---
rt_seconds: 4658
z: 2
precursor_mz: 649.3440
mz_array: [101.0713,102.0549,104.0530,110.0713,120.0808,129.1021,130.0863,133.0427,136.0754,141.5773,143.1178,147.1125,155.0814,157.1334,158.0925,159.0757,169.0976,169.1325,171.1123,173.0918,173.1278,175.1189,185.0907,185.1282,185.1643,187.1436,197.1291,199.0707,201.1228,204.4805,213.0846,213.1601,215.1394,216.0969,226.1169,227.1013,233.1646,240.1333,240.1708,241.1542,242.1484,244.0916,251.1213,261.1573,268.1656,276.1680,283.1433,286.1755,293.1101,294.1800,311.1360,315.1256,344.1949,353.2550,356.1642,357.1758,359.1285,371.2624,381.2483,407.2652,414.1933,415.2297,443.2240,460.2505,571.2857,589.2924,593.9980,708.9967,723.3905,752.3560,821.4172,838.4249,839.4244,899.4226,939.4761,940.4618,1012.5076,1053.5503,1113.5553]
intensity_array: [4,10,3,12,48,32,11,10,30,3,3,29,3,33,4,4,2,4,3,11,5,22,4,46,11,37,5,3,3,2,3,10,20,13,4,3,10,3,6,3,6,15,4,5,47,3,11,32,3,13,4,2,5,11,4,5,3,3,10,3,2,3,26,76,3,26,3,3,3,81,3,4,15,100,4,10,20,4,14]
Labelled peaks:
| m/z | ion |
|---|---|
| 175.1189 | y_1 +R |
| 276.1680 | y_2 +T |
| 460.2505 | y_4 +PS |
| 589.2924 | y_5 +E |
| 752.3560 | y_6 +Y |
| 899.4226 | y_7 +F |
| 1012.5076 | y_8 +L |
| 1113.5553 | y_9 +T |
| 185.1282 | b_2 +LA |
| 286.1755 | b_3 +T |
| 838.4249 | b_7 |
| 158.0925 | y_1-NH3 |
| 443.2240 | y_4-NH3 |
| 571.2857 | y_5-H2O |
| 268.1656 | b_3-H2O |
| 381.2483 | b_4-H2O |
| 157.1334 | a_2 |
| 155.0814 | internal AT-H2O |
| 173.0918 | internal AT |
| 185.0907 | internal PS |
| 187.1436 | internal TL-CO |
| 197.1291 | internal TL-H2O |
| 215.1394 | internal TL |
| 227.1013 | internal EP |
| 233.1646 | internal LF-CO |
| 261.1573 | internal LF |
| 283.1433 | internal FY-CO |
| 293.1101 | internal YE |
| 311.1360 | internal FY |
| 102.0549 | imm E |
| 120.0808 | imm F |
| 136.0754 | imm Y |
Peptide: LATLFYEPSTR
Match confidence: almost certain
Runners-up: nothing close
PTMs: none
Formula: C60H92N14O18
Monoisotopic mass: 1296.6714 Da
Share of listed intensity explained: 71%

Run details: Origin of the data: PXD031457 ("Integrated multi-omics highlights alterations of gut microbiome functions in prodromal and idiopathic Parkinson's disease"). Experimental condition: organism: human gut metagenome; material: feces. enzyme=trypsin. Measurements were performed with Q Exactive HF as the instrument.